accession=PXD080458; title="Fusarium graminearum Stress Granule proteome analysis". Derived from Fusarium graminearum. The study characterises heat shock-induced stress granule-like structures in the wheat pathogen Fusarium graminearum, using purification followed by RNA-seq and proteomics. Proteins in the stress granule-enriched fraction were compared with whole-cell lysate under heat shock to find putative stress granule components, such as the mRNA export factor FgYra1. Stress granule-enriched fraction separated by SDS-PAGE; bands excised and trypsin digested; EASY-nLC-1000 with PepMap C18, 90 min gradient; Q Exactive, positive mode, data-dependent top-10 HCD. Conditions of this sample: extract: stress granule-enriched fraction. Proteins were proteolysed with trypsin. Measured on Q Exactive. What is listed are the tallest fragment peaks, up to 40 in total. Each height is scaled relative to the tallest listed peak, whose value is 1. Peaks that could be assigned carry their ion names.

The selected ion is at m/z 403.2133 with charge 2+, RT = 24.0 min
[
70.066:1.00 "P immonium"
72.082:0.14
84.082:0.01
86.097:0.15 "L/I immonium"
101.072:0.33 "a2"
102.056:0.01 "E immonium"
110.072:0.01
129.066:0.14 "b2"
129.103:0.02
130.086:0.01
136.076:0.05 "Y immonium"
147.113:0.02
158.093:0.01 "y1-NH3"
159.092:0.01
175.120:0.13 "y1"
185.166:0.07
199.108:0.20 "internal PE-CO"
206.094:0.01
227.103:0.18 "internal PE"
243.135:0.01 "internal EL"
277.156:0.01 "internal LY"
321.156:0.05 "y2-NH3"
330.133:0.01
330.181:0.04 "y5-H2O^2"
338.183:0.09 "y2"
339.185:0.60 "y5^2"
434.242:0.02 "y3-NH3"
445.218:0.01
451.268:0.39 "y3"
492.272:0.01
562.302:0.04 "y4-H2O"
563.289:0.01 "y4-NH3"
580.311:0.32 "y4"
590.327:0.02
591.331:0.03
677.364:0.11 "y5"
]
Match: GAPELYR
Assignment confidence: confident
Close rivals: nothing close
Modifications: none
Molecular formula: C36H56N10O11
Theoretical neutral mass: 804.4130 Da
Intensity explained: 91%
Backbone bonds with an ion: 5 of 6
Protein's organism: Gibberella zeae